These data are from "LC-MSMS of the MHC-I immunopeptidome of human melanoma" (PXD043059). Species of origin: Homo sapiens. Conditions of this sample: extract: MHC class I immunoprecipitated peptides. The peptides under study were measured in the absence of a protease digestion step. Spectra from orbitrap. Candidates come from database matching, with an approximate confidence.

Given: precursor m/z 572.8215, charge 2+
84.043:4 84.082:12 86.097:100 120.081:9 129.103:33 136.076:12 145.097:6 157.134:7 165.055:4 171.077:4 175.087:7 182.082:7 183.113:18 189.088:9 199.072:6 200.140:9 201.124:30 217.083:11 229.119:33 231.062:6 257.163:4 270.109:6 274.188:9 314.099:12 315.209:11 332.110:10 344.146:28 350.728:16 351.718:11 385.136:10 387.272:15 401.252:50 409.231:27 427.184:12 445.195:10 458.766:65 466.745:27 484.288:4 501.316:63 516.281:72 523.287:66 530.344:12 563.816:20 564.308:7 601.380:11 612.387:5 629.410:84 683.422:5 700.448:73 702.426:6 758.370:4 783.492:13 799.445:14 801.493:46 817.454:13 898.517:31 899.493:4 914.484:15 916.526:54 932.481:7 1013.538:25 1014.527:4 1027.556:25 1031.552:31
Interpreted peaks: imm(K-17) at 84.08; imm(L/I) at 86.10; internal DT-28 at 189.09; internal DT-18 at 199.07; internal AK at 200.14; a2 at 201.12; internal DT at 217.08; b2 at 229.12; internal DD at 231.06; y2-17 at 257.16; y2 at 274.19; internal DDT-18 at 314.10; y5(2+) at 315.21; internal DDT at 332.11; b3 at 344.15; y6(2+) at 350.73; y3 at 387.27; y7(2+) at 401.25; b4-18 at 427.18; b4 at 445.20; y8(2+) at 458.77; y4-17 at 484.29; y4 at 501.32; y9(2+) at 516.28; prec-18(2+) at 563.82; prec-17(2+) at 564.31; y5-17 at 612.39; y5 at 629.41; y6-17 at 683.42; y6 at 700.45; b7 at 758.37; y7-18 at 783.49; y7 at 801.49; y8-18 at 898.52; y8-17 at 899.49; y8 at 916.53; y9-18 at 1013.54; y9-17 at 1014.53; b9 at 1027.56; y9 at 1031.55
Shortlist: {"LDDTAKNLRV": "high, 99%"}
Error: +3.2 ppm
Share of listed intensity explained: 75%
Bonds covered: 9 of 9
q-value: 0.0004
Source protein: Transport and Golgi organization protein 1 homolog (MIA3, Q5JRA6)
Position in protein: 1279-1288
Protein's organism: Homo sapiens
Residues whose order the peaks leave open: none